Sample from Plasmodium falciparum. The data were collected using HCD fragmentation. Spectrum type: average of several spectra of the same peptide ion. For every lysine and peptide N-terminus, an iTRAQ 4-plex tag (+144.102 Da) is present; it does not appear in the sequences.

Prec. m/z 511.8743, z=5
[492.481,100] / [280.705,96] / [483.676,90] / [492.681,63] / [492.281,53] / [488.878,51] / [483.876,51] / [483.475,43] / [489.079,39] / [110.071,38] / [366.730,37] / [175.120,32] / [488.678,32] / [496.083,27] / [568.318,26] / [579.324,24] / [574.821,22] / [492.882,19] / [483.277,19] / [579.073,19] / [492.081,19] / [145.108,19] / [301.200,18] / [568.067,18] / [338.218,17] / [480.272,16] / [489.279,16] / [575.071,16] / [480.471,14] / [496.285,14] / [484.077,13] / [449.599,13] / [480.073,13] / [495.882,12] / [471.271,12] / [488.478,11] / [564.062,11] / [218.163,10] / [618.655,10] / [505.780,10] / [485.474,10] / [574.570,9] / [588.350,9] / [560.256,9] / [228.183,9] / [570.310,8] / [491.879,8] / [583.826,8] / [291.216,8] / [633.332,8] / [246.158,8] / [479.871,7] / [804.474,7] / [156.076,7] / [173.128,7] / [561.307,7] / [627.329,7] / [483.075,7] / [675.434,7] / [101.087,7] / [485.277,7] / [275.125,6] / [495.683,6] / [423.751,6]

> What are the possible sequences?
TVKDNNKNTS(+79.97)HEDIKR - highly likely, 90% / TVKDNNKNT(+79.97)SHEDIKR - less likely, 10%
Positional isomers that this scan does not fully resolve.

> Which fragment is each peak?
110.071 → imm H
145.108 → whole tag
175.120 → y1
218.163 → a1
246.158 → b1
280.705 → y3++
338.218 → y4++
366.730 → b4++
423.751 → b5++
449.599 → b8+++
471.271 → y6++
483.277 → b9+++
492.281 → prec-H3PO4^5
492.481 → prec-H3PO4^5 isotope
492.681 → prec-H3PO4^5 2nd isotope
492.882 → prec-H3PO4^5 3rd isotope
505.780 → y7-H3PO4++
675.434 → y4
804.474 → y5

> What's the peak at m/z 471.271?
m/z 471.271 is labelled y6++, which refers to the last 6 residues (HEDIKR), charge 2+.